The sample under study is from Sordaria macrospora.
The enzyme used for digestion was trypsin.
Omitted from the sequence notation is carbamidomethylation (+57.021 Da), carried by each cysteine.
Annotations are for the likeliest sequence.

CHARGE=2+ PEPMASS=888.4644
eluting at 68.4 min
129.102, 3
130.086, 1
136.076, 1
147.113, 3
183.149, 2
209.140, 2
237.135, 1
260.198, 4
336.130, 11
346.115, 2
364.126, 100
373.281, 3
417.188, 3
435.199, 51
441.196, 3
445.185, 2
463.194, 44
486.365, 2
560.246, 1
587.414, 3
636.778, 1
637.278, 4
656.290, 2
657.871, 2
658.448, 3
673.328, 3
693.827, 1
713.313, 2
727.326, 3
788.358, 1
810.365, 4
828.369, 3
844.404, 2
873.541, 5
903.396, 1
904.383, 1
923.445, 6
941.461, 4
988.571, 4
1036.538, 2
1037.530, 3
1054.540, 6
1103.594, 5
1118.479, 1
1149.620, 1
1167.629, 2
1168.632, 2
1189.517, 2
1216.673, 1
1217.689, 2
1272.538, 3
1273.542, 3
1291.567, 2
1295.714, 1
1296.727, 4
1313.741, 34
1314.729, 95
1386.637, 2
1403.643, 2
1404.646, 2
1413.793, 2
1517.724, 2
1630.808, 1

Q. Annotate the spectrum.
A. y1 = 147.113, y2 = 260.198, y3 = 373.281, y4 = 486.365, y5 = 587.414, y6 = 658.448, y8 = 873.541, y9 = 988.571, y10 = 1103.594, y11 = 1216.673, y12 = 1313.741, b3 = 364.126, b4 = 463.194, b5 = 560.246, b6 = 673.328, b7 = 788.358, b8 = 903.396, b10 = 1118.479, b11 = 1189.517, b13 = 1403.643, y1-H2O = 129.102, y1-NH3 = 130.086, y12-H2O = 1295.714, b3-H2O = 346.115, b4-H2O = 445.185, b12-H2O = 1272.538, b12-NH3 = 1273.542, b12-H2O++ = 636.778, b12-NH3++ = 637.278, a3 = 336.130, a4 = 435.199, int. HV-CO = 209.140, int. HV = 237.135, int. PIDD = 441.196, int. PIDDSQ = 656.290, b13 iso1 = 1404.646

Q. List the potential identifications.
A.
1. [Gln->pyro-Glu]-QDHVPIDDSQATLLLK (confidence 99%)

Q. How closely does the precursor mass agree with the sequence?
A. Against the calculated m/z of 888.4623, the error is +2.3 ppm.

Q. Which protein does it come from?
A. Spo76 protein (SPO76, Q9UVY6), residues 237 to 252.

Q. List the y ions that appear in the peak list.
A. y1, y2, y3, y4, y5, y6, y8, y9, y10, y11 and y12.

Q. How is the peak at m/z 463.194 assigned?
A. mz=463.194; ion=b4; description=the first 4 residues (QDHV), charge 1+